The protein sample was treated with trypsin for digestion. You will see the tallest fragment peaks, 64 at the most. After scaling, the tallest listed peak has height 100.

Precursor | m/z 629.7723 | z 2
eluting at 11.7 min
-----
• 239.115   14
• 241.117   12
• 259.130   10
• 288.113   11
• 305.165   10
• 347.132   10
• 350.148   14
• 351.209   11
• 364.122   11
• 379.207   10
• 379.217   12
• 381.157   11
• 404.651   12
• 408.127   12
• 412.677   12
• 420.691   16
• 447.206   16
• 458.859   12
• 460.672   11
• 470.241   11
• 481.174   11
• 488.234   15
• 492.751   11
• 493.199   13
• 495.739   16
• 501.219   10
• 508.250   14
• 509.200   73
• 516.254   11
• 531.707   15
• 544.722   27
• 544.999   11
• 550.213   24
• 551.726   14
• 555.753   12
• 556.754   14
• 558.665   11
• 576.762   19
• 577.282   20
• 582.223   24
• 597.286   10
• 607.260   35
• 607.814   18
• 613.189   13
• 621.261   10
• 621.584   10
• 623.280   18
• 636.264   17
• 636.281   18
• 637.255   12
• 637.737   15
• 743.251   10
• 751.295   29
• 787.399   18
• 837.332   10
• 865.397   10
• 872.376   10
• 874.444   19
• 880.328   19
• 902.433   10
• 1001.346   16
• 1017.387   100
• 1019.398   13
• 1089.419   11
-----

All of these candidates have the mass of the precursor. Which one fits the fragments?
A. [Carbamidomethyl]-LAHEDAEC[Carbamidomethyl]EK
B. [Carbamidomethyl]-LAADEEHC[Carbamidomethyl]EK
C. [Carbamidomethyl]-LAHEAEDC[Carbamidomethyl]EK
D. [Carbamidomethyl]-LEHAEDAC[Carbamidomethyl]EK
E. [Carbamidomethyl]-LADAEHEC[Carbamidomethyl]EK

Selected: A, [Carbamidomethyl]-LAHEDAEC[Carbamidomethyl]EK. Matching the b and y ions to the spectrum gives 9 for A, 3 for B, 7 for C, 3 for D and 3 for E.

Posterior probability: 85%
Explained peaks:
mz,ion
259.130,y2-NH3
351.209,a3
379.207,b3
508.250,b4
509.200,y8 2+
544.722,y9 2+
621.261,p-NH3 2+
623.280,b5
636.264,y5
751.295,y6
880.328,y7
1017.387,y8